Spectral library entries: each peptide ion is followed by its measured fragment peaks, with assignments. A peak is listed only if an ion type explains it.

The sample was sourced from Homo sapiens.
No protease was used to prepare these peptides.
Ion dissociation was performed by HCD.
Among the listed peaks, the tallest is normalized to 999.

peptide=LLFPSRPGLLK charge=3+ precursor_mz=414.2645
120.081:805 [imm(F)]
129.103:256 [y1-H2O]
130.086:262 [y1-NH3]
147.113:292 [y1]
187.145:176 [y3++]
199.181:794 [a2]
227.176:269 [b2]
260.197:109 [y2]
434.275:999 [y8++]
507.808:384 [y9++]
527.358:84 [y5]
608.350:234 [int(PSRPGL)]
770.494:226 [y7]
867.540:684 [y8]
Assignment confidence: near certain